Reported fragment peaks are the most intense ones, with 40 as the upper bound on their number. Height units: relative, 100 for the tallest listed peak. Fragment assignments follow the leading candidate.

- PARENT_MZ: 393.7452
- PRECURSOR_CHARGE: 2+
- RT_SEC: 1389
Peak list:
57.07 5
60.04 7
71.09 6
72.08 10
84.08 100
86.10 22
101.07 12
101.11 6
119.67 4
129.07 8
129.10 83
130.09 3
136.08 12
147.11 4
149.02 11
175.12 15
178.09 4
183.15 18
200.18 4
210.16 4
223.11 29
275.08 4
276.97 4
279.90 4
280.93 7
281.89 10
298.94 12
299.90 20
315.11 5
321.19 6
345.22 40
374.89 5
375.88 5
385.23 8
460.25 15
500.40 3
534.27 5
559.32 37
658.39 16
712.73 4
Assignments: y1 at 175.12; y3 at 345.22; y4 at 460.25; y5 at 559.32; y6 at 658.39; b2-H2O at 210.16; a1 at 101.11; a2 at 200.18; p-NH3++ at 385.23; imm. V at 72.08; imm. K-NH3 at 84.08; imm. L/I at 86.10
Candidate peptides: {"KVVDIGR": "confident"}
Modified residues: none | Chemical formula: C34H63N11O10 | Monoisotopic mass: 785.4759 Da | Matched intensity: 48% | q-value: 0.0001 | Organism: Bacillus atrophaeus | Precursor neutral mass: 785.476 Da | Residues the ladder does not order: I5-G6

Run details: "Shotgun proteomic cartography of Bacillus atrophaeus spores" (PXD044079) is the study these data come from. Source species: Bacillus atrophaeus ATCC 9372. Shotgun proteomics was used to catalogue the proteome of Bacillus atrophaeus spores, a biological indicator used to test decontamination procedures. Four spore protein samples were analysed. Conditions of this sample: strain: ATCC 9372; material: spores; extract: SDS-PAGE single band, trypsin digest. Protease used: trypsin. Spectra were acquired on Q Exactive HF.